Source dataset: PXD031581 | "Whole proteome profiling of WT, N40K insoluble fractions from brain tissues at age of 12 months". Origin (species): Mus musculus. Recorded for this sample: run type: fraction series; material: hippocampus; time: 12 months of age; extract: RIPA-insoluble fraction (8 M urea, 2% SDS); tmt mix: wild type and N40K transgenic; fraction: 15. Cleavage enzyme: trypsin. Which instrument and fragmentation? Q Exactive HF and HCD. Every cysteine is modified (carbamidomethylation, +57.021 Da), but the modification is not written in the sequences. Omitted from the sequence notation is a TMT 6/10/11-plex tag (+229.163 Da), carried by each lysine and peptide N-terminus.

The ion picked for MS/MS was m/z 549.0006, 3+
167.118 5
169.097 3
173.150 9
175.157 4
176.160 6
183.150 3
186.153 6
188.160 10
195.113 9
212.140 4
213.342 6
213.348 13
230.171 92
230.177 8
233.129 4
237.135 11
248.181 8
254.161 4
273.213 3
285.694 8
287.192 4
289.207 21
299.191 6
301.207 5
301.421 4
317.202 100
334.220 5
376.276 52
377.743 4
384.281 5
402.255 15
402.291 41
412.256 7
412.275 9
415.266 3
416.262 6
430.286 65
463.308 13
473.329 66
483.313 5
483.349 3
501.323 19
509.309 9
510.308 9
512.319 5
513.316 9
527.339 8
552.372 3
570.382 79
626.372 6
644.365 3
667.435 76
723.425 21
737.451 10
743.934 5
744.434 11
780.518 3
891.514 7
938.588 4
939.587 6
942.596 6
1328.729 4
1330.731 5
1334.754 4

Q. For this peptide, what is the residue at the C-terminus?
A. K = lysine.

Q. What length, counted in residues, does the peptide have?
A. Peptide length = 11 residues.

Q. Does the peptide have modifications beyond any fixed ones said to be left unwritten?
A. No modifications to list.

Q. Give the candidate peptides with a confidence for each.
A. ATVPRPAPYSK (confidence 99%)

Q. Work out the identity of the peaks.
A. 230.171 [tag ion] | 473.329 [a3] | 376.276 [y1] | 723.425 [y4] | 501.323 [b3] | 402.255 [b2] | 463.308 [y2] | 737.451 [b5-17] | 891.514 [y6] | 626.372 [y3] | 483.313 [b3-18] | 301.207 [b1] | 377.743 [b5^2] | 273.213 [a1]

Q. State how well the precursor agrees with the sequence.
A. The calculated m/z equals 548.9994; accordingly, the error equals +2.1 ppm.

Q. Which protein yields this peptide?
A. Rab3 GTPase-activating protein catalytic subunit (Rab3gap1, Q80UJ7), residues 943 to 953.

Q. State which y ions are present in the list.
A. y1, y2, y3, y4 and y6.